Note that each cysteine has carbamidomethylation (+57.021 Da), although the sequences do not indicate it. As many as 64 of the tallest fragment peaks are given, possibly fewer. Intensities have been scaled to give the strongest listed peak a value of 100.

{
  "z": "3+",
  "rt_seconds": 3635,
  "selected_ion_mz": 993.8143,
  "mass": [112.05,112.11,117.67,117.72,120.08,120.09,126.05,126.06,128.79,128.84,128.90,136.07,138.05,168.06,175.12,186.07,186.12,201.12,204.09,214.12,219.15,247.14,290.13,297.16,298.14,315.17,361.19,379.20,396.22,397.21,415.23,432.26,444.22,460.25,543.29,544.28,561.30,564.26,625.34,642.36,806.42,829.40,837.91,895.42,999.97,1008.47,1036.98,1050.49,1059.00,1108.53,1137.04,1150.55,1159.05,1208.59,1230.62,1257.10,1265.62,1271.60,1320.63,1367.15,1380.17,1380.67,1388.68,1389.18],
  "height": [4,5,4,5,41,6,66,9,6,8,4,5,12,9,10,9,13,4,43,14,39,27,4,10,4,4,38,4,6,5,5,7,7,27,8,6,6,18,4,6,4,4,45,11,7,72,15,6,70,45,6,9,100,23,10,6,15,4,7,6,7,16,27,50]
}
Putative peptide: FVN[HexNAc]VTVTPEDQCRPNNVCTGVLTR
Match confidence: 0.40
Explained peaks: [(120.08, "immonium F"), (175.12, "y1"), (186.12, "y3-H2O++"), (214.12, "int(NV)"), (219.15, "a2"), (247.14, "b2"), (564.26, "b3"), (806.42, "y7"), (829.40, "y14-NH3++"), (837.91, "y14++"), (895.42, "y15++"), (999.97, "y17-NH3++"), (1008.47, "y17++"), (1050.49, "y18-NH3++"), (1059.00, "y18++"), (1108.53, "y19++"), (1150.55, "y20-NH3++"), (1159.05, "y20++"), (1208.59, "y21++"), (1230.62, "y11"), (1367.15, "y22++")]

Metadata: Species listed for the study: Mycobacterium tuberculosis and Homo sapiens. Conditions of this sample: extract: FASP tryptic digest. The sample was digested using trypsin. The measurements used Q Exactive as the mass spectrometer and HCD for fragmentation.